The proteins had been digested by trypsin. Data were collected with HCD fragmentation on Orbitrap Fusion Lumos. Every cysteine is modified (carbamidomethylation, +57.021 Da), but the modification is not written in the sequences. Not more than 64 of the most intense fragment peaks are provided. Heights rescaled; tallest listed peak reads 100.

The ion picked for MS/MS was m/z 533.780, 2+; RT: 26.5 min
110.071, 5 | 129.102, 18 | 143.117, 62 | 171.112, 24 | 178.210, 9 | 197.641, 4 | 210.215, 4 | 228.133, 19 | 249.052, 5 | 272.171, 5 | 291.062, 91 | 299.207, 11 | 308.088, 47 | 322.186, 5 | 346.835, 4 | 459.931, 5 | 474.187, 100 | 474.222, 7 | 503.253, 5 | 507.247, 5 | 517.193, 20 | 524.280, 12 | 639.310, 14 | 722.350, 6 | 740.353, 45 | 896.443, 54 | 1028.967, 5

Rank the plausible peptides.
AVGVTDTTFR - 0.99

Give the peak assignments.
* 322.186 = y2
* 524.280 = y4
* 639.310 = y5
* 740.353 = y6
* 896.443 = y8
* 171.112 = b2
* 228.133 = b3
* 722.350 = y6-H2O
* 143.117 = a2

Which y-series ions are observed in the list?
y2, y4, y5, y6 and y8.

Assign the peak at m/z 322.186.
m/z: 322.186 | Ion: y2 | Description: the last 2 residues (FR), charge 1+